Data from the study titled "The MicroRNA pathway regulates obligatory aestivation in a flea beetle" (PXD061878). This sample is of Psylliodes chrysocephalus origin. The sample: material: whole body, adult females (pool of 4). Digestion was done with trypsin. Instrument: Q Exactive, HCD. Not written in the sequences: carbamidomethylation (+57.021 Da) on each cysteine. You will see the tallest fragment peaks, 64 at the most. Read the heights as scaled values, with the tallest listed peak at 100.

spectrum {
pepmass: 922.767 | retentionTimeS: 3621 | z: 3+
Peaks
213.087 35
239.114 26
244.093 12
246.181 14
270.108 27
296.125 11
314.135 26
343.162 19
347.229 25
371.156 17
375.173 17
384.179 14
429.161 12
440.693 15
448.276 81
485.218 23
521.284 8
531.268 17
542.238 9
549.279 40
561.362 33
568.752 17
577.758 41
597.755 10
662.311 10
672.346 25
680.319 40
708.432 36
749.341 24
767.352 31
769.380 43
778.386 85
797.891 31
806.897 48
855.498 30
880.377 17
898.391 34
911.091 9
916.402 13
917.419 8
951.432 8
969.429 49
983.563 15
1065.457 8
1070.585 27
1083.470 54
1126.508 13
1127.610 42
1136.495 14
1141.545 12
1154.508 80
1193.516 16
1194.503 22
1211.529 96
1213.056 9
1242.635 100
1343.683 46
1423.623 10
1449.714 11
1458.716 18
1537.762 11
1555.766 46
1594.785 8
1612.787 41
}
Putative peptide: HTGPGVMSMANAGPDTN(deam)GSQFFITTVK
Confidence: confident, 99%
Elemental formula: C119H184N32O40S2
Calculated mass: 2765.2789 Da
Explained intensity: 94%
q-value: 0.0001
Taxon: Psylliodes chrysocephalus
Order not fixed by the main ion series: H1-T2, G3-V6, V26-K27
Matched peaks:
int. PD 213.087
b2 239.114
y2 246.181
int. GPD 270.108
int. PDT-H2O 296.125
int. PDT 314.135
y3 347.229
int. GPDT 371.156
b4-H2O 375.173
b8²⁺ 384.179
int. PDTN(deam) 429.161
b9-H2O²⁺ 440.693
y4 448.276
b10²⁺ 485.218
a6 521.284
b6-H2O 531.268
b11²⁺ 542.238
b6 549.279
y5 561.362
b12-H2O²⁺ 568.752
b12²⁺ 577.758
b13-NH3²⁺ 597.755
b7-H2O 662.311
y12²⁺ 672.346
b7 680.319
y6 708.432
b8-H2O 749.341
b8 767.352
y14-H2O²⁺ 769.380
y14²⁺ 778.386
y15-H2O²⁺ 797.891
y15²⁺ 806.897
y7 855.498
b9-H2O 880.377
b9 898.391
b10 969.429
y8 983.563
b11-H2O 1065.457
y9 1070.585
b11 1083.470
a12 1126.508
y10 1127.610
b12-H2O 1136.495
b12 1154.508
b13-H2O 1193.516
b13-NH3 1194.503
b13 1211.529
y11 1242.635
y12 1343.683
b15 1423.623
y13 1458.716
y14-H2O 1537.762
y14 1555.766
y15-H2O 1594.785
y15 1612.787